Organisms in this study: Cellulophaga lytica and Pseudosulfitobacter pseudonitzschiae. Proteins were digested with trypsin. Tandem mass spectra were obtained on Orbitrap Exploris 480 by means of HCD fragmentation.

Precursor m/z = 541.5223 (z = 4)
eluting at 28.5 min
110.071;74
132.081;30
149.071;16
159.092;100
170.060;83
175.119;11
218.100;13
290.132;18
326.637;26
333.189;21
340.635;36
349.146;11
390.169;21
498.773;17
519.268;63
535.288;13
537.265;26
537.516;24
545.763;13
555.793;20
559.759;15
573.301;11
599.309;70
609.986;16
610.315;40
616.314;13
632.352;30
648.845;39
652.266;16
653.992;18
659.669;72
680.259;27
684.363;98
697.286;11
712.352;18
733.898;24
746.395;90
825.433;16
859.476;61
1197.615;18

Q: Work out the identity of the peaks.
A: [(175.119, "y(1)"), (333.189, "y(3)"), (519.268, "y(4)"), (632.352, "y(5)"), (746.395, "y(6)"), (859.476, "y(7)"), (498.773, "y(8)++"), (555.793, "y(10)++"), (1197.615, "y(11)"), (599.309, "y(11)++"), (648.845, "y(12)++"), (684.363, "y(13)++"), (733.898, "y(14)++"), (535.288, "y(15)+++"), (573.301, "y(16)+++"), (659.669, "y(18)+++"), (697.286, "b(5)"), (349.146, "b(5)++"), (680.259, "b(5)-NH3"), (340.635, "b(5)-NH3++"), (390.169, "b(6)-NH3++"), (290.132, "a(2)"), (537.265, "prec-NH3++++"), (110.071, "H immonium"), (159.092, "W immonium"), (537.516, "prec-NH3++++ M+1")]

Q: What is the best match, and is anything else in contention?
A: WMQNHVAVSGGHLNIWASR
Chance of being right: 99%

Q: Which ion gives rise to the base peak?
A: m/z 159.092 represents W immonium, namely the immonium ion of tryptophan.